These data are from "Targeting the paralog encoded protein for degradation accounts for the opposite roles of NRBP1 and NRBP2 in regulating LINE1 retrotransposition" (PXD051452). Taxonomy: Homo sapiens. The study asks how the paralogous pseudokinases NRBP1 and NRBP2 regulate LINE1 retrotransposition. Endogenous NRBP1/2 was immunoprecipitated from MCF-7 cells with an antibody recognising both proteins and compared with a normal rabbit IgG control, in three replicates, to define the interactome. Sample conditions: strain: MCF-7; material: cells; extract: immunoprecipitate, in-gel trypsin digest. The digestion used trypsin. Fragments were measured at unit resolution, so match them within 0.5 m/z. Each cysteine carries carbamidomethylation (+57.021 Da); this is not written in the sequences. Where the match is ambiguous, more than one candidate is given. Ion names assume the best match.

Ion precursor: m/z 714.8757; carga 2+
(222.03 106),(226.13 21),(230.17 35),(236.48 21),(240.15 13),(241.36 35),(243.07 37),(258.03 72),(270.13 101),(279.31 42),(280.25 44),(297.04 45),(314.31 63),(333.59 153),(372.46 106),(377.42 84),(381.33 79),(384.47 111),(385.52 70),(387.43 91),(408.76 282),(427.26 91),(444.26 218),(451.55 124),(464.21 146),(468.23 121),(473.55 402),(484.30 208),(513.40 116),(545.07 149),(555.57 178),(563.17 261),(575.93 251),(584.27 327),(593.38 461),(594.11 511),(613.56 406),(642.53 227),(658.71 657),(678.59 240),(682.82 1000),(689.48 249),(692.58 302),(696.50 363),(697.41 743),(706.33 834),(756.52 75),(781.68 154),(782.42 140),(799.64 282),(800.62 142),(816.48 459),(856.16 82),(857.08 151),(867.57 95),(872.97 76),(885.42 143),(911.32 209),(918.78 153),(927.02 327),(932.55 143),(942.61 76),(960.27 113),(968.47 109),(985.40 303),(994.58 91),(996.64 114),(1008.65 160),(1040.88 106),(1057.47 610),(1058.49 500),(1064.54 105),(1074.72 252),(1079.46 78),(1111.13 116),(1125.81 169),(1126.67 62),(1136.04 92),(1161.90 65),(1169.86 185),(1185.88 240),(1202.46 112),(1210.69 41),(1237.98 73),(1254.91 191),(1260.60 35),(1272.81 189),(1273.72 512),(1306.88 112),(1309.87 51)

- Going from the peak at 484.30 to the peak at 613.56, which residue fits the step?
  Gap of 129.26 observed, consistent with residue mass 129.04 for glutamate (E).

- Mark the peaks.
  {"precursor-H2O^2+": 706.33, "y10^2+": 658.71, "y6": 816.48, "b5": 613.56, "y7^2+": 473.55, "b8": 985.40, "y6^2+": 408.76, "y8": 1074.72, "y3": 444.26, "b4": 484.30, "b10": 1254.91, "y9": 1202.46, "b8-NH3": 968.47, "y2-NH3": 314.31}

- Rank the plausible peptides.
  LLQEENEELRR
Estimated confidence: 0.99